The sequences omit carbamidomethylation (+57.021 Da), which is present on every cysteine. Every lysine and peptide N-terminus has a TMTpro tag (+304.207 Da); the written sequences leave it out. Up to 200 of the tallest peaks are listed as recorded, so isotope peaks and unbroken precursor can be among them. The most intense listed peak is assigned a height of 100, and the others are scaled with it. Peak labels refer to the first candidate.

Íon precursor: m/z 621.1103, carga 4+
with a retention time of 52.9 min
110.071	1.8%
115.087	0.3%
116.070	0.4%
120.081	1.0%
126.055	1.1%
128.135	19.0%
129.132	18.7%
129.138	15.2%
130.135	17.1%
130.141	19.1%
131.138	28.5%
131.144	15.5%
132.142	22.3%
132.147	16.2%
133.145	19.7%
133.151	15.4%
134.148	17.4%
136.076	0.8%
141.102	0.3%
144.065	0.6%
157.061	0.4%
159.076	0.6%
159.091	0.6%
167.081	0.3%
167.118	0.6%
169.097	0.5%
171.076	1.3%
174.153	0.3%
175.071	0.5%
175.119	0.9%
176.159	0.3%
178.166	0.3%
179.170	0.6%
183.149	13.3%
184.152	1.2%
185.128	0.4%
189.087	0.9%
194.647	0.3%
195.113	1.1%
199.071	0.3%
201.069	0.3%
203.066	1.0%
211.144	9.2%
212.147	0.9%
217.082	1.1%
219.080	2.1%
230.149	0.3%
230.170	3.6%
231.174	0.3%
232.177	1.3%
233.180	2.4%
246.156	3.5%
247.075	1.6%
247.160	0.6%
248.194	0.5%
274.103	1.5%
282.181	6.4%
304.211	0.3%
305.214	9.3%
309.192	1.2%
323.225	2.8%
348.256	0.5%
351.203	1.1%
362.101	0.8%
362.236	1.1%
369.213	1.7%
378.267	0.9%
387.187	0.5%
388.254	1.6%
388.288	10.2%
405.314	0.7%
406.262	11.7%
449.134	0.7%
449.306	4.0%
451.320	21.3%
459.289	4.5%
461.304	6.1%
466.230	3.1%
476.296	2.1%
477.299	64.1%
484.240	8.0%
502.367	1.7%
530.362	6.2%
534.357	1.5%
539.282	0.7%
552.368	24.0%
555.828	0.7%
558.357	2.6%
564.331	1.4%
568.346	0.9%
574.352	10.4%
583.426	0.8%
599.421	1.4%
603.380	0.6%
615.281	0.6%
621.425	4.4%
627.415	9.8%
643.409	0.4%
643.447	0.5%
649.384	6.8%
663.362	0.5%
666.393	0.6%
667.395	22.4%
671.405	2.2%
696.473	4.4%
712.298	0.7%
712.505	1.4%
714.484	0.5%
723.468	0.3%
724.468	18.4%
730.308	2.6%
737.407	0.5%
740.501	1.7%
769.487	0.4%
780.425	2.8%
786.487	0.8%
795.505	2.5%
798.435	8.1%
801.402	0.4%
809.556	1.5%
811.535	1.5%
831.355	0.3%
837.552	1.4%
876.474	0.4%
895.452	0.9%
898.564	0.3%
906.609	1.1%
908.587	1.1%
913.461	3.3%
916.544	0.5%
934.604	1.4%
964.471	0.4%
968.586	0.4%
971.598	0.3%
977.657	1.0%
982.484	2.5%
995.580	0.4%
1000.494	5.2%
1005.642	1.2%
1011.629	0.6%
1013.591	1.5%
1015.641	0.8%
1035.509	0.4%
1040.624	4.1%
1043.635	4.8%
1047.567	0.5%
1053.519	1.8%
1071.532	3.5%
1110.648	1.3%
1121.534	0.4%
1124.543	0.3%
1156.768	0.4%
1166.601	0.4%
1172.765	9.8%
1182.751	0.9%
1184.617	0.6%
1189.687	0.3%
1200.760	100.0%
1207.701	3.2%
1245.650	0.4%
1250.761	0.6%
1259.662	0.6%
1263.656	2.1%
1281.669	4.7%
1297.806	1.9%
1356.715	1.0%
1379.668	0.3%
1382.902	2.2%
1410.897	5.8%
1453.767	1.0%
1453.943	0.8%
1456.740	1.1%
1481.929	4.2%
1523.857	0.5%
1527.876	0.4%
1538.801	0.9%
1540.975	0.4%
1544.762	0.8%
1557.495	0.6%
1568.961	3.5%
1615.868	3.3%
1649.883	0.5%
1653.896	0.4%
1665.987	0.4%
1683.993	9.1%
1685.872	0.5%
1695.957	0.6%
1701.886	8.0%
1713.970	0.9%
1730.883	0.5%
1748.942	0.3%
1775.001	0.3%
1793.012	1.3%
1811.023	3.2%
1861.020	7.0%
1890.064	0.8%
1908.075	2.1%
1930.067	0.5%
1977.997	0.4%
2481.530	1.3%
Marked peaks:
128.135,reporter
129.132,reporter
129.138,reporter
130.135,reporter
130.141,reporter
131.138,reporter
131.144,reporter
132.142,reporter
132.147,reporter
133.145,reporter
133.151,reporter
134.148,reporter
141.102,internal-AP-CO
159.076,internal-AS
167.118,internal-PP-CO
169.097,internal-AP
175.071,internal-SD-CO
183.149,internal-PL-CO
184.152,internal-PL-CO M+1
185.128,internal-LA
189.087,internal-DT-CO
195.113,internal-PP
199.071,internal-DT-H2O
203.066,internal-SD
211.144,internal-PL
212.147,internal-PL M+1
217.082,internal-DT
219.080,internal-DM-CO
247.075,internal-DM
274.103,internal-ASD
282.181,internal-PLA
305.214,cleaved tag
362.101,internal-DMD
369.213,internal-PLAS
378.267,a1
387.187,internal-LASD
406.262,b1
449.134,internal-SDMD
449.306,a2
451.320,y1
459.289,b2-H2O
477.299,b2
484.240,internal-PLASD
502.367,internal-PK-CO
530.362,internal-PK
534.357,y2-H2O
552.368,y2
574.352,b3
615.281,internal-PLASDM
627.415,internal-PPK
643.409,a4
643.447,internal-KPL
649.384,y3-H2O
667.395,y3
671.405,b4
714.484,internal-KPLA
724.468,internal-PPPK
740.501,internal-PKPL
780.425,y4-H2O
798.435,y4
811.535,internal-PKPLA
837.552,internal-PPKPL
895.452,y5-H2O
898.564,internal-PKPLAS
908.587,internal-PPKPLA
913.461,y5
934.604,internal-PPPKPL
982.484,y6-H2O
1000.494,y6
1053.519,y7-H2O
1071.532,y7
1166.601,y8-H2O
1172.765,a6
1182.751,b6-H2O
1184.617,y8
1200.760,b6
1263.656,y9-H2O
1281.669,y9
1297.806,b7
1382.902,a8
1410.897,b8
1453.943,a9
1481.929,b9
1540.975,a10
1568.961,b10
1665.987,b11-H2O
1683.993,b11
1695.957,y10-H2O
1713.970,y10
1793.012,y11-H2O
1811.023,y11
1890.064,y12-H2O
1908.075,y12
1930.067,b13
Leading candidate: TAPPPKPLASDMDTK [99%]
Modified residues: only the fixed ones
Elemental formula: C92[13C]21H188N20[15N]6O32S
Mass error: -0.4 ppm
Backbone bonds with an ion: 14 of 14
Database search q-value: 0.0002
Species: Rattus norvegicus
Observed mass: 2480.412 Da
Order taken from the database: none

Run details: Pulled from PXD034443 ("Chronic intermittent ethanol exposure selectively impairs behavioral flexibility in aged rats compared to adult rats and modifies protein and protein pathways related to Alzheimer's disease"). Sample origin: Rattus norvegicus. Sample details: material: hippocampus; time: aged (70 weeks old at start); tmt mix: ethanol gavage and water gavage rats; fraction: 7. Enzyme: trypsin. Mass spectrometer: Q Exactive HF.